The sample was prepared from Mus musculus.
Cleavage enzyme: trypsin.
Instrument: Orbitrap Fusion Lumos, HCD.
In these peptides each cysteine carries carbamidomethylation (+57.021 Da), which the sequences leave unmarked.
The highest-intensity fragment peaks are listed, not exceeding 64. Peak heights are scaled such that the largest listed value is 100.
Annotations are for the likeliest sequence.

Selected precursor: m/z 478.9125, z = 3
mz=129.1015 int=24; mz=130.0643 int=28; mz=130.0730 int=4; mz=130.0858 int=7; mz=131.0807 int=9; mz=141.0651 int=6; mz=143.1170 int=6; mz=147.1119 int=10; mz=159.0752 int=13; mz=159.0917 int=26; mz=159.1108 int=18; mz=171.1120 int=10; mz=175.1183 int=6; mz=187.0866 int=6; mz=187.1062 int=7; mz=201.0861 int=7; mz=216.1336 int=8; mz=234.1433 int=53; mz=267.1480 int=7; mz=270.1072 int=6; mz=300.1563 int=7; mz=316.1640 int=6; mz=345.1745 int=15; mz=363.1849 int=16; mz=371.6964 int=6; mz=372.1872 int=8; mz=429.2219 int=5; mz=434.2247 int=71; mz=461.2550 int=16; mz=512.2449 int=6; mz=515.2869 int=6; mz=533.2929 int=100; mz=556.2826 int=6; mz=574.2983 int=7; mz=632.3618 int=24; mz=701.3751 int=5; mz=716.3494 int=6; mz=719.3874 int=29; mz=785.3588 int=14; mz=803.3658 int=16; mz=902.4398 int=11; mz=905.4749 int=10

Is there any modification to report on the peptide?
Yes, namely a diglycine remnant of ubiquitin on K4.

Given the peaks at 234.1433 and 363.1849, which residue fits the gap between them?
The interval measures 129.0416 and matches glutamate (E), residue mass 129.0426.

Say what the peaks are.
129.10 y1-H2O+; 130.09 y1-NH3+; 131.08 a2+; 141.07 b2-H2O+; 143.12 int. VA-CO; 147.11 y1+; 159.08 b2+; 159.09 imm W; 159.11 int. SV-CO; 171.11 int. VA; 187.11 int. SV; 201.09 int. AE; 216.13 y2-H2O+; 234.14 y2+; 267.15 y5++; 270.11 b3-H2O+; 300.16 int. VAE; 345.17 y3-H2O+; 363.18 y3+; 372.19 int. EK(+114.04); 429.22 int. K(+114.04)W; 434.22 y4+; 512.24 b4-H2O+; 515.29 y5-H2O+; 533.29 y5+; 574.30 y9++; 632.36 y6+; 701.38 y7-H2O+; 716.35 b5+; 719.39 y7+; 785.36 b6-H2O+; 803.37 b6+; 902.44 b7+; 905.47 y8+

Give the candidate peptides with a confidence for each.
GTEK(+114.04)WSVVAESK (prob. 99%)

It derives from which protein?
Titin (Ttn, A2ASS6), residues 26044 to 26055.

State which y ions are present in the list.
y1, y2, y3, y4, y5, y6, y7, y8 and y9.

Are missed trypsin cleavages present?
No.

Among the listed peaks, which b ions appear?
b2, b5, b6 and b7.